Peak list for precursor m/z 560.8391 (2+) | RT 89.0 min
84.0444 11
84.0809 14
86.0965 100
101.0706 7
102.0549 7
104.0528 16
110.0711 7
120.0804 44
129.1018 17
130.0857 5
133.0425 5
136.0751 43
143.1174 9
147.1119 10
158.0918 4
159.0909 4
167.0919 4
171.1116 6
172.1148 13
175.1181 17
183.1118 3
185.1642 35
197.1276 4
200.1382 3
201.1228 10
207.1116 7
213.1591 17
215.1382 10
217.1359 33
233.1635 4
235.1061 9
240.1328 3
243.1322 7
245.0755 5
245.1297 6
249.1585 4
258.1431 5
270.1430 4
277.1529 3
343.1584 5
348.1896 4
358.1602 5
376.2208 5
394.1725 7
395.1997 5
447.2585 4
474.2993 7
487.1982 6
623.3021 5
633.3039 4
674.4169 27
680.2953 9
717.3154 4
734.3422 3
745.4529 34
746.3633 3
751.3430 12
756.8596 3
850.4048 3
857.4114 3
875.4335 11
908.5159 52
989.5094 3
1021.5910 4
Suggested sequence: VLYAISSIVR (very strong, 99%)
Elemental formula: C52H89N13O14 | Theoretical neutral mass: 1119.6652 Da | Matched intensity: 52% | Bonds covered: 6 of 9 | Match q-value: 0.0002 | Protein's organism: Mytilus edulis | Measured neutral mass: 1119.664 Da | Order not shown by the fragments: I5-S6, S7-V9
Assignments:
- y1, 175.1181
- y4, 474.2993
- y6, 674.4169
- y7, 745.4529
- y8, 908.5159
- y9, 1021.5910
- b2, 213.1591
- b3, 376.2208
- b4, 447.2585
- y1-NH3, 158.0918
- a2, 185.1642
- int IS-H2O, 183.1118
- int IS, 201.1228
- int YA-CO, 207.1116
- int YA, 235.1061
- int LY-CO, 249.1585
- int LY, 277.1529
- int LYA, 348.1896
- imm L/I, 86.0965
- imm Y, 136.0751

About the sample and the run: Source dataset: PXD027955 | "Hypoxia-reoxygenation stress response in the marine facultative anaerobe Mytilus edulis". The analysed material came from Mytilus edulis. Sample conditions: material: digestive gland mitochondria; extract: phosphoprotein enrichment; treatment: hypoxia-reoxygenation (10 min anoxia, 15 min reoxygenation). Protein cleavage by trypsin. Instrument used: Q Exactive.